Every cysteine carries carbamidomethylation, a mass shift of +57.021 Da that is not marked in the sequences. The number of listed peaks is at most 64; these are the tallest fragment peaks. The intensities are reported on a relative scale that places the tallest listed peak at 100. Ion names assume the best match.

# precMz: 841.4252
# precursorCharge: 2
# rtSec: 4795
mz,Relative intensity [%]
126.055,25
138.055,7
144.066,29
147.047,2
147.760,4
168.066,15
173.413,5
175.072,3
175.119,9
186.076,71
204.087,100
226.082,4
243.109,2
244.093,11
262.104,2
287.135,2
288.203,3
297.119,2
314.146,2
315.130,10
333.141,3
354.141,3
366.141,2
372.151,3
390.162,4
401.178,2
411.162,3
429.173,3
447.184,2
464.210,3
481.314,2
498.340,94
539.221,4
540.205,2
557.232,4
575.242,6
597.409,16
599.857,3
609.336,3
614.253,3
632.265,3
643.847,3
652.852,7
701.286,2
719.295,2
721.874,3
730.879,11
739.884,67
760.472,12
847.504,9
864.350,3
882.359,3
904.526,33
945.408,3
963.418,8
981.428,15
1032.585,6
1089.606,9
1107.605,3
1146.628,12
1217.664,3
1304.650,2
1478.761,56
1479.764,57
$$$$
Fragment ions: {"y1": 175.119, "y2": 288.203, "y4": 498.340, "y5": 597.409, "y6": 760.472, "y8": 1107.605, "b2": 175.072, "b3": 262.104, "b4": 333.141, "b5": 390.162, "b6": 447.184, "b7": 575.242, "b8": 632.265, "y4-NH3": 481.314, "y9-H2O": 1217.664, "y9-H2O(2+)": 609.336, "b3-H2O": 244.093, "b4-H2O": 315.130, "b5-H2O": 372.151, "b6-H2O": 429.173, "b7-H2O": 557.232, "b8-H2O": 614.253, "int GGQ": 243.109, "int AGGQ": 314.146}
Best match: SSSAGGQGS(+203.08)YVPLLR - 85%
Error: +2.4 ppm
Intensity explained: 26%
Cleavages seen: 12 of 14
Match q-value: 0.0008
Neutral mass: 1680.836 Da
Order not shown by the fragments: P12-L13

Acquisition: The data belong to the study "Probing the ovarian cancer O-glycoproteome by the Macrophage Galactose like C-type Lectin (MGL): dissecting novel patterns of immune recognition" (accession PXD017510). Organism: Homo sapiens. Sample details: strain: OVCAR-3; material: secretome (conditioned culture medium); genotype: COSMC knockout (SimpleCell); medium: RPMI 1640 with 10% fetal calf serum; health: ovarian cancer; extract: VVA lectin weak affinity chromatography Tn-glycopeptide enrichment. Cleaved with trypsin. Spectra were recorded on Orbitrap Fusion using HCD fragmentation.